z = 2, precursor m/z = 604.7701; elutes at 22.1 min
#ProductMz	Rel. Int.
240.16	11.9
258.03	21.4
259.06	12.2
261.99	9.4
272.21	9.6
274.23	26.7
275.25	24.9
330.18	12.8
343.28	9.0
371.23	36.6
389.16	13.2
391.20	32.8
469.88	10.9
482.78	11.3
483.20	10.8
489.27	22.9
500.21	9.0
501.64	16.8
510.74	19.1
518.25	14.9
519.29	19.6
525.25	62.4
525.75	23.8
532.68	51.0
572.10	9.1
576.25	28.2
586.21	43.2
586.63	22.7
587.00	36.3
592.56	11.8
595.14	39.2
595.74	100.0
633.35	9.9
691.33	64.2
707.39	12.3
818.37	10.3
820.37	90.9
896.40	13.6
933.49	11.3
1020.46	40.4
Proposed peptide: STSIEDGGASER, high
Chemical formula: C46H77N15O23; Monoisotopic mass: 1207.5317 Da; Mass error: -5.0 ppm; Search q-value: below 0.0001; Protein: PH domain-containing protein (AB1Y20_004597, A0AB34IWN7); Taxon: Prymnesium parvum; Measured neutral mass: 1207.526 Da
Peak labels: 258.03 [b3-18]; 371.23 [b4-18]; 389.16 [b4]; 391.20 [y3]; 500.21 [b5-18]; 510.74 [y10^2]; 518.25 [b5]; 519.29 [y5]; 576.25 [y6]; 595.74 [prec-18^2]; 633.35 [b6]; 691.33 [y7]; 818.37 [b9]; 820.37 [y8]; 933.49 [y9]; 1020.46 [y10]

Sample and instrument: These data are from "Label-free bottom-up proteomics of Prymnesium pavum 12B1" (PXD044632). Species of origin: Prymnesium parvum. The digest was prepared with trypsin. Tandem mass spectra were obtained on Orbitrap Fusion by means of CID fragmentation. Expect fragment mass errors of up to 0.5 m/z.